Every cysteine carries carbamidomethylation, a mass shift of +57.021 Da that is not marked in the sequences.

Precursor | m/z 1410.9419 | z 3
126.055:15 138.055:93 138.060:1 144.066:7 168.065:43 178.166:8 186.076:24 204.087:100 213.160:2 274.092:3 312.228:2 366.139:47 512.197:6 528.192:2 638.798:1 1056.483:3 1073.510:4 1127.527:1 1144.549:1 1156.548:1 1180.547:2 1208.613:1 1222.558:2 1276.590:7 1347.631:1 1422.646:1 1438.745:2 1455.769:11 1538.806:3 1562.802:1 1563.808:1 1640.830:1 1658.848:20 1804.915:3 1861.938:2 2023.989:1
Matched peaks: y10 = 1073.51 | y11 +A = 1144.55 | b2 +VL = 213.16 | b3 +V = 312.23 | b12 = 1208.61 | y10-NH3 = 1056.48 | y11-NH3 = 1127.53 | HexNAc fragment oxonium = 138.06 | HexNAc fragment oxonium = 144.07 | HexNAc-2H2O oxonium = 168.07 | HexNAc-H2O oxonium = 186.08 | HexNAc oxonium = 204.09 | NeuAc-H2O oxonium = 274.09 | HexHexNAc oxonium = 366.14 | HexHexNAcFuc oxonium = 512.20 | Hex2HexNAc oxonium = 528.19 | Y0 = 1455.77 | Y1 = 1658.85 | Y1+Fuc = 1804.92 | Y2 = 1861.94 | Y3 = 2023.99
ID: VLVAPPSEEANTTK plus an N-glycan near 2774 Da; its composition is open, taking the precursor as the M+1 isotope peak
How sure: 0.90
Observed mass: 4229.804 Da

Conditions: Recorded for this sample: organism: Mus musculus; material: brain; treatment: untreated; extract: C18 desalting, MAX then HILIC glycopeptide enrichment. Proteins were proteolysed with trypsin. Setup: Orbitrap Fusion Lumos, HCD.